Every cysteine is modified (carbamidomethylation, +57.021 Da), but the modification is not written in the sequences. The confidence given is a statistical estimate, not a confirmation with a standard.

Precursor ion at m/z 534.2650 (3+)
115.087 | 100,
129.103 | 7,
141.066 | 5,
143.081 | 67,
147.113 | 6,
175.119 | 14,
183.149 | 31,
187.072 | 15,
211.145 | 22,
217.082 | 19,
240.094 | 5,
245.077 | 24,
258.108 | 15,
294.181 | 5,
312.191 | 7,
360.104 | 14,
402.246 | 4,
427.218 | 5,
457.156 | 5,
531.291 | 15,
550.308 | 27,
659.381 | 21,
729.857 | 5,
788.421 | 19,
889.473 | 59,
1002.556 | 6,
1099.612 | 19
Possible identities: {"AADEDPITEKEVQR": "99%"}
Observed mass: 1599.773 Da
Residues the ladder does not order: E4-D5, V12-Q13
Peak identities:
115.087 | 100 a2,
129.103 | 7 ?,
141.066 | 5 ?,
143.081 | 67 b2,
147.113 | 6 ?,
175.119 | 14 y1,
183.149 | 31 int(PI-CO),
187.072 | 15 int(AD),
211.145 | 22 int(PI),
217.082 | 19 int(DE-CO),
240.094 | 5 ?,
245.077 | 24 int(DE),
258.108 | 15 b3,
294.181 | 5 int(PIT-H2O),
312.191 | 7 int(PIT),
360.104 | 14 int(DED),
402.246 | 4 y3,
427.218 | 5 int(DPIT),
457.156 | 5 int(DEDP),
531.291 | 15 y4,
550.308 | 27 y9²⁺,
659.381 | 21 y5,
729.857 | 5 y12²⁺,
788.421 | 19 y6,
889.473 | 59 y7,
1002.556 | 6 y8,
1099.612 | 19 y9

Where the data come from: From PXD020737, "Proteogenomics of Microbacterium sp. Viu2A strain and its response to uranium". The specimen is from Microbacterium sp. Sample conditions: strain: Viu2A. The digestion used trypsin. The mass spectrometer was Q Exactive HF.